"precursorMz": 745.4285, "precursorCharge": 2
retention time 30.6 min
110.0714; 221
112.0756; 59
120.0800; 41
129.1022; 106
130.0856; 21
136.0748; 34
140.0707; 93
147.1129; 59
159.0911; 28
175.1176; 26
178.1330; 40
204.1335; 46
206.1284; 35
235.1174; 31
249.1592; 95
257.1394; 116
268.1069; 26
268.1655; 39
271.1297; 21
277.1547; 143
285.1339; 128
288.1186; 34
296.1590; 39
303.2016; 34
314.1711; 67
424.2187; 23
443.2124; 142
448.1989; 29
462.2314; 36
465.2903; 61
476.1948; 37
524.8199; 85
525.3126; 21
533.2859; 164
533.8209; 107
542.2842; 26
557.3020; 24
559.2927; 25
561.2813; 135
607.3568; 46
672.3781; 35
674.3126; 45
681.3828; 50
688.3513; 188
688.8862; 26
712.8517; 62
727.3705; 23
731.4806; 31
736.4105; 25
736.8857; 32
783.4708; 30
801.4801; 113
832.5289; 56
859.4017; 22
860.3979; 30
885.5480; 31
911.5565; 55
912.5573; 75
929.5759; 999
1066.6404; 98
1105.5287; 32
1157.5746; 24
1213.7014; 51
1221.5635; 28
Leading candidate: LYFHPTTTRLIK
Confidence: 99%
Mods: none; Formula: C71H112N18O17; Mass error: -1.9 ppm; Matched intensity: 67%; Bond coverage: 8 of 11; Order not fixed by the main ion series: T7-R9
Matched peaks: y1 = 147.1129; y6 = 731.4806; y7 = 832.5289; y8 = 929.5759; y8^2 = 465.2903; y9 = 1066.6404; y9^2 = 533.8209; y10 = 1213.7014; y10^2 = 607.3568; y11^2 = 688.8862; b2 = 277.1547; b3 = 424.2187; b4 = 561.2813; b9^2 = 559.2927; b11^2 = 672.3781; y1-H2O = 129.1022; y1-NH3 = 130.0856; y8-H2O = 911.5565; y8-NH3 = 912.5573; y9-H2O^2 = 524.8199; y9-NH3^2 = 525.3126; a2 = 249.1592; a4 = 533.2859; internal HP = 235.1174; internal FH-CO = 257.1394; internal FH = 285.1339; internal YFH = 448.1989; internal PTTTR = 557.3020; immonium H = 110.0714; immonium F = 120.0800; immonium Y = 136.0748

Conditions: Conditions of this sample: run type: standard. Tandem mass spectra were obtained by HCD. No biological sample was used; the peptides were synthesised.